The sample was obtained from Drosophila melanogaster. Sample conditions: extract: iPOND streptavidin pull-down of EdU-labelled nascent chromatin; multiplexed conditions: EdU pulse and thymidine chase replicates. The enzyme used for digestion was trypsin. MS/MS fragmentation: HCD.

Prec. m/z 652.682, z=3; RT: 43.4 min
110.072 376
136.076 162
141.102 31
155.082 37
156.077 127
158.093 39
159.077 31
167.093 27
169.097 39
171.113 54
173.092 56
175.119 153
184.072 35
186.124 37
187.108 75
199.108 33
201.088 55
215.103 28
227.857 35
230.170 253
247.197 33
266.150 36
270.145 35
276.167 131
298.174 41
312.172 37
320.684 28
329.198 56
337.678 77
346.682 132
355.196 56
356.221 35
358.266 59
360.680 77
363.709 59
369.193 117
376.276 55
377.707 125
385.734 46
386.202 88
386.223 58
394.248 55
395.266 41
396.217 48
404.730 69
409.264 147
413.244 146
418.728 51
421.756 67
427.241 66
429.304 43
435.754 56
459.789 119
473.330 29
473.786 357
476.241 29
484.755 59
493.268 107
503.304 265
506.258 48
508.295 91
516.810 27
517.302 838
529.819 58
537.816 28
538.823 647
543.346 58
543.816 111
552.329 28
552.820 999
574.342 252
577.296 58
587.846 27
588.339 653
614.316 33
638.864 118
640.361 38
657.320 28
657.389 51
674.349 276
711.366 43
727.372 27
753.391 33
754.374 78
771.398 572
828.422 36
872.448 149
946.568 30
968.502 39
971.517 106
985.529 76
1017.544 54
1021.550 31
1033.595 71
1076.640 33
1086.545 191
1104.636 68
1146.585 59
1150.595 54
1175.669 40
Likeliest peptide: [+229.1629]-KANNNVDVTPPATETR
ID confidence: probable
Runners-up: K[+229.1629]ANNNVDVTPPATETR (outside chance)
Localization is not certain.
PTMs: a TMT 6/10/11-plex tag on the N-terminus
Chemical formula: C79[13C]4H139N24[15N]O29
Explained intensity: 30%
Protein: Protein wings apart-like (wapl, Q9W517)
Species: Drosophila melanogaster
Peak assignments (first sequence): 158.09 [y1-NH3] | 175.12 [y1] | 230.17 [intact tag] | 266.15 [int PPA] | 270.15 [int PAT] | 276.17 [y2] | 320.68 [b4-NH3++] | 329.20 [b4++] | 337.68 [y6++] | 358.27 [b1] | 377.71 [b5-NH3++] | 386.20 [y7++] | 386.22 [b5++] | 427.24 [b6-NH3++] | 429.30 [b2] | 435.75 [b6++] | 484.76 [b7-NH3++] | 493.27 [b7++] | 506.26 [y4] | 543.35 [b3] | 577.30 [y5] | 640.36 [b4-NH3] | 657.32 [y6-NH3] | 657.39 [b4] | 674.35 [y6] | 753.39 [y7-H2O] | 754.37 [y7-NH3] | 771.40 [y7] | 872.45 [y8] | 968.50 [b7-NH3] | 971.52 [y9] | 985.53 [b7] | 1086.55 [y10]